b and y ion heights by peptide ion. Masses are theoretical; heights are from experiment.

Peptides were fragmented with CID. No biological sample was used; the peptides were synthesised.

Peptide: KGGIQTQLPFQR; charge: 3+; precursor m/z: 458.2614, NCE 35
175.119 9 y1,
186.124 2 b2,
225.627 1 y3++,
242.648 8 b5++,
243.145 3 b3,
293.171 26 b6++,
303.178 19 y2,
356.229 37 b4,
394.724 20 y6++,
445.248 23 y7++,
450.246 55 y3,
462.269 2 b9++,
484.288 36 b5,
509.277 4 y8++,
535.803 10 b10++,
547.299 1000 y4,
565.819 1 y9++,
585.336 23 b6,
599.833 14 b11++,
622.841 5 y11++,
660.383 117 y5,
713.394 294 b7,
788.441 9 y6,
826.478 182 b8,
889.489 2 y7,
923.531 1 b9,
1017.548 1 y8,
1070.599 1 b10

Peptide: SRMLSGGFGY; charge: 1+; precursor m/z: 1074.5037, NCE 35
375.181 51 b3,
386.171 36 y3,
443.193 64 y4,
488.265 108 b4,
500.214 112 y5,
575.297 213 b5,
587.246 129 y6,
632.318 150 b6,
689.340 144 b7,
700.330 117 y7,
831.371 105 y8,
836.408 142 b8,
893.430 1000 b9,
987.472 73 y9

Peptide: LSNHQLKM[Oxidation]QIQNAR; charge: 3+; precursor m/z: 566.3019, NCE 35
175.119 49 y1,
201.123 45 b2,
226.616 36 b4++,
246.156 62 y2,
301.174 24 y5++,
315.166 15 b3,
347.188 14 b6++,
360.199 151 y3,
365.204 13 y6++,
411.235 102 b7++,
438.721 356 y7++,
452.225 203 b4,
484.753 160 b8++,
488.258 1000 y4,
502.769 372 y8++,
548.782 713 b9++,
559.311 372 y9++,
580.284 240 b5,
601.342 413 y5,
605.324 555 b10++,
623.340 251 y10++,
669.353 102 b11++,
691.870 396 y11++,
693.368 541 b6,
726.375 53 b12++,
729.400 322 y6,
748.891 193 y12++,
761.893 106 b13++,
792.407 300 y13++,
821.463 311 b7,
876.436 178 y7,
968.498 36 b8,
1004.531 28 y8,
1096.557 14 b9,
1117.615 5 y9,
1209.641 9 b10,
1245.673 2 y10

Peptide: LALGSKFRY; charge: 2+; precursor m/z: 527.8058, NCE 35
182.081 22 y1,
185.128 80 b2,
298.213 24 b3,
307.176 5 y4++,
338.182 25 y2,
350.692 34 y5++,
355.234 12 b4,
359.218 3 b7++,
379.203 99 y6++,
435.745 1000 y7++,
437.269 144 b8++,
442.266 10 b5,
471.264 410 y8++,
485.251 138 y3,
570.361 10 b6,
613.346 84 y4,
700.378 119 y5,
717.429 11 b7,
757.399 367 y6,
870.483 164 y7,
873.531 14 b8,
941.520 17 y8

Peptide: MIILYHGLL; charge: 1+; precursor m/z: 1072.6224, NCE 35
358.216 39 b3,
439.266 207 y4,
471.300 77 b4,
602.330 106 y5,
634.363 68 b5,
715.414 177 y6,
771.422 439 b6,
828.444 504 b7,
828.498 504 y7,
941.528 1000 b8,
941.582 1000 y8

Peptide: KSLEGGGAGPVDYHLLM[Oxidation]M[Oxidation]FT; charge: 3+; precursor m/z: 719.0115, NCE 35
216.134 1 b2,
258.145 1 b5++,
267.134 28 y2,
315.166 1 b7++,
329.218 3 b3,
379.196 3 b9++,
414.169 36 y3,
427.722 5 b10++,
458.261 18 b4,
462.720 1 y7++,
477.256 12 b11++,
515.282 7 b5,
544.251 13 y8++,
561.205 42 y4,
572.304 11 b6,
601.765 9 y9++,
616.301 12 b13++,
629.325 11 b7,
651.299 24 y10++,
674.289 26 y5,
684.831 53 b14++,
699.825 20 y11++,
700.362 38 b8,
728.336 6 y12++,
741.373 90 b15++,
757.384 23 b9,
763.855 4 y13++,
787.373 8 y6,
792.365 5 y14++,
797.915 272 b16++,
820.876 9 y15++,
849.387 10 y16++,
854.437 9 b10,
871.433 457 b17++,
913.908 16 y17++,
924.432 6 y7,
944.950 1000 b18++,
953.505 14 b11,
970.450 6 y18++,
1013.966 6 y19++,
1018.484 344 b19++,
1068.532 90 b12,
1087.495 3 y8,
1202.522 5 y9,
1231.595 13 b13,
1301.590 1 y10,
1368.654 1 b14,
1398.643 1 y11,
1481.738 1 b15,
1526.702 1 y13,
1594.822 1 b16,
1640.745 1 y15,
1697.766 1 y16

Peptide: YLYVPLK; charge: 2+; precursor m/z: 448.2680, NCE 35
147.113 5 y1,
260.197 1 y2,
277.155 364 b2,
310.194 5 y5++,
357.250 50 y3,
366.736 59 y6++,
440.218 54 b3,
456.318 67 y4,
539.286 20 b4,
619.381 1000 y5,
636.339 15 b5,
732.465 66 y6,
749.423 11 b6

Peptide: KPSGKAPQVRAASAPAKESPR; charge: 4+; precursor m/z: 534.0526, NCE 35
157.097 3 b3++,
175.119 29 y1,
190.452 1 b6+++,
206.119 7 y5+++,
226.155 140 b2,
262.149 2 y7+++,
265.489 23 b8+++,
272.172 38 y2,
285.174 2 b6++,
285.828 1 y8+++,
298.512 8 b9+++,
308.674 125 y5++,
313.187 9 b3,
333.700 4 b7++,
338.517 1 y10+++,
344.193 38 y6++,
359.204 272 y3,
362.196 1 y11+++,
370.208 46 b4,
374.224 1 b11+++,
392.719 387 y7++,
414.230 3 y12+++,
426.914 14 b13+++,
428.238 17 y8++,
447.253 6 y13+++,
447.264 6 b9++,
450.593 77 b14+++,
471.754 42 y9++,
482.944 96 b15+++,
488.246 836 y4,
506.623 36 b16+++,
507.272 30 y10++,
522.290 169 y15+++,
525.314 653 b10++,
542.791 19 y11++,
545.969 216 y16+++,
560.833 5 b11++,
569.341 18 b6,
592.336 141 b18+++,
596.352 16 b12++,
607.674 16 y18+++,
616.341 310 y5,
620.841 17 y12++,
621.346 51 b19+++,
636.685 513 y19+++,
653.697 41 b20+++,
666.393 114 b7,
675.386 493 b14++,
687.378 163 y6,
723.912 40 b15++,
734.405 15 y14++,
759.431 1000 b16++,
782.931 573 y15++,
784.431 268 y7,
794.452 1 b8,
818.450 423 y16++,
823.478 19 b17++,
855.468 15 y8,
882.497 33 y17++,
888.000 3 b18++,
893.520 1 b9,
911.008 93 y18++,
931.516 1 b19++,
942.500 17 y9,
954.524 65 y19++,
1013.537 4 y10,
1049.621 1 b10,
1084.575 5 y11,
1191.696 1 b12,
1349.765 1 b14

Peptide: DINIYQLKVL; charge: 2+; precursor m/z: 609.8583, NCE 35
229.118 59 b2,
231.170 319 y2,
300.708 1 y5++,
343.161 163 b3,
359.265 173 y3,
382.239 1 y6++,
456.245 295 b4,
472.349 88 y4,
494.777 331 b8++,
495.803 154 y8++,
544.311 1000 b9++,
552.345 15 y9++,
600.408 175 y5,
619.309 50 b5,
747.367 90 b6,
763.471 376 y6,
860.451 623 b7,
876.555 60 y7,
988.546 800 b8,
990.598 187 y8,
1087.615 532 b9